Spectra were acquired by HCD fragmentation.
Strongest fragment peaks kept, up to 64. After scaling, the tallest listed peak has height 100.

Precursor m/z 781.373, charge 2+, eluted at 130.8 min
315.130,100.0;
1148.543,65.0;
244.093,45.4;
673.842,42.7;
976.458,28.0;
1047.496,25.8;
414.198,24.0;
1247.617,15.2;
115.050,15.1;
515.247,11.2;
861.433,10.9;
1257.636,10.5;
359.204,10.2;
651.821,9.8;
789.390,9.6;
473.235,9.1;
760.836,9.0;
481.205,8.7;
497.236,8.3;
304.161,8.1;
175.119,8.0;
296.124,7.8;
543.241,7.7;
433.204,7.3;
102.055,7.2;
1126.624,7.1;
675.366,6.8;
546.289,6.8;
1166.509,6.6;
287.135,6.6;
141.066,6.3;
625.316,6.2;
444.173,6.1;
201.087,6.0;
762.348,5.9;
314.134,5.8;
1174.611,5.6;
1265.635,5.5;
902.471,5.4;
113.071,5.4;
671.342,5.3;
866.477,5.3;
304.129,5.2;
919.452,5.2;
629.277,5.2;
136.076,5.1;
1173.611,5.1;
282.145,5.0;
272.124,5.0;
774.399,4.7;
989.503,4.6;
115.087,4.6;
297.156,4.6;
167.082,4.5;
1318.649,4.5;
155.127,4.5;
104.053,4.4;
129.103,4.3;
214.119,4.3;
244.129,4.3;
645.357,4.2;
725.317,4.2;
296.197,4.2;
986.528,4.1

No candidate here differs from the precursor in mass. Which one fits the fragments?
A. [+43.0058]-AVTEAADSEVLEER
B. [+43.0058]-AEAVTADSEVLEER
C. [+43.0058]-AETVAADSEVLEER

Option B. Per candidate, the matched b and y ions number 12 for A, 17 for B and 13 for C.

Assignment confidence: 99%
Peaks accounted for: 175.119 y1, 304.161 y2, 433.204 y3, 546.289 y4, 645.357 y5, 774.399 y6, 861.433 y7, 976.458 y8, 1047.496 y9, 1148.543 y10, 1247.617 y11, 1318.649 y12, 115.050 b1, 244.093 b2, 315.130 b3, 414.198 b4, 515.247 b5, 497.236 b5-18, 287.135 a3, 201.087 internal-EA, 102.055 immonium E